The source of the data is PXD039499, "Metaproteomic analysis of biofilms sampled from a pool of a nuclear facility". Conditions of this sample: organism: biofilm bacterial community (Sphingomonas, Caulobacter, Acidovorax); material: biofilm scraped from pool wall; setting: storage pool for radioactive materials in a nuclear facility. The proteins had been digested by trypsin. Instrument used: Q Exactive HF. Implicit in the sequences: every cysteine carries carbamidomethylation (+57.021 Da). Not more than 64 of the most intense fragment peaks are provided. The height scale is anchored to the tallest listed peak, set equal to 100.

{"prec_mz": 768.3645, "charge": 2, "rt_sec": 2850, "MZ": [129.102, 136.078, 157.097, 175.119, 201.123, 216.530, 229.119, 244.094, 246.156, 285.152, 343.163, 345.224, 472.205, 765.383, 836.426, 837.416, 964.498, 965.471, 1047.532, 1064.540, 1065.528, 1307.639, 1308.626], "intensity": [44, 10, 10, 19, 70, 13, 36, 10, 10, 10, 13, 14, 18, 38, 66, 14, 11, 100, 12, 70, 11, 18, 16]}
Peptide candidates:
#1 DLGGEVEAYQEVAR | 0.90
Modified residues: none
Precursor error: -7.7 ppm
Share of listed intensity explained: 78%
Explained peaks:
  965.471 y8
  1064.540 y9
  201.123 a2
  836.426 y7
  765.383 y6
  229.119 b2
  175.119 y1
  472.205 b5
  1307.639 y12
  345.224 y3
  343.163 b4
  246.156 y2
  136.078 imm(Y)
  244.094 GGE internal